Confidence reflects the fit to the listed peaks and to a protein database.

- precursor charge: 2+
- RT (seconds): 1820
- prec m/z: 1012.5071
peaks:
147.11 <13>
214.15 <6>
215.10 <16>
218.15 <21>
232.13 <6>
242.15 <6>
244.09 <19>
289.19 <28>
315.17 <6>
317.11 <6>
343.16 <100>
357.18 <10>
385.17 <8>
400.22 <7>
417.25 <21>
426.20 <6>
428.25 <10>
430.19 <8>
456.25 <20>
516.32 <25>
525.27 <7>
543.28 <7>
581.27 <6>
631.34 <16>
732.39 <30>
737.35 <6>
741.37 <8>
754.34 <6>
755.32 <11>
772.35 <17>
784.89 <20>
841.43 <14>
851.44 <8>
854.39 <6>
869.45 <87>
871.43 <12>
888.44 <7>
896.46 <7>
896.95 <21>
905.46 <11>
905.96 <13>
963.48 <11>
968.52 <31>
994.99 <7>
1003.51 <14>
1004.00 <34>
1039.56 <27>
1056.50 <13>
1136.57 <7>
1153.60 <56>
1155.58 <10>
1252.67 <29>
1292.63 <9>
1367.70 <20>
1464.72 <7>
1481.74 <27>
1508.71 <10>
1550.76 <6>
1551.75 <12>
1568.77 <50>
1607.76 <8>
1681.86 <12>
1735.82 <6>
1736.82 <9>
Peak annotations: {"147.11": "y1 +K", "218.15": "y2 +A", "289.19": "y3 +A", "417.25": "y4 +Q", "516.32": "y5 +V", "631.34": "y6 +D", "732.39": "y7 +T", "869.45": "y8 +H", "968.52": "y9 +V", "1039.56": "y10 +A", "1153.60": "y11 +N", "1252.67": "y12 +V", "1367.70": "y13 +D", "1481.74": "y14 +N", "741.37": "y14(2+)", "1568.77": "y15 +S", "784.89": "y15(2+)", "1681.86": "y16 +L", "841.43": "y16(2+)", "905.46": "y17(2+) +Q", "215.10": "b2 +VD", "343.16": "b3 +Q", "456.25": "b4 +L", "543.28": "b5 +S", "772.35": "b7 +ND", "1056.50": "b10 +VNA", "1292.63": "b12 +VH", "1508.71": "b14 +TD", "1607.76": "b15 +V", "1735.82": "b16 +Q", "400.22": "y4-NH3", "851.44": "y8-H2O", "1136.57": "y11-NH3", "1464.72": "y14-NH3", "1550.76": "y15-H2O", "1551.75": "y15-NH3", "896.46": "y17-H2O(2+)", "896.95": "y17-NH3(2+)", "525.27": "b5-H2O", "754.34": "b7-H2O", "755.32": "b7-NH3", "854.39": "b8-NH3", "315.17": "a3", "428.25": "a4", "1003.51": "precursor-H2O(2+)", "1004.00": "precursor-NH3(2+)", "214.15": "internal QL-CO", "242.15": "internal QL", "244.09": "internal DQ", "317.11": "internal SND", "357.18": "internal DQL", "430.19": "internal LSND", "905.96": "y17(2+) isotope", "1736.82": "b16 isotope"}
Likeliest peptide: VDQLSNDVNAVHTDVQAAK (almost certain)
Modifications: none | Molecular formula: C84H138N26O32 | Monoisotopic mass: 2022.9970 Da | Precursor mass error: +1.3 ppm | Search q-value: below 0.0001 | Protein: Major outer membrane lipoprotein Lpp (lpp, Q7N3U8) | Residues: 41-59 | Species: Photorhabdus laumondii | Observed mass: 2023.000 Da | Order taken from the database: V1-D2

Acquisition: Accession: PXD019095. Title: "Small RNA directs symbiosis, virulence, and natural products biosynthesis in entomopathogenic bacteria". Derived from Photorhabdus laumondii. Digestion enzyme: trypsin. Instrument of acquisition: Q Exactive.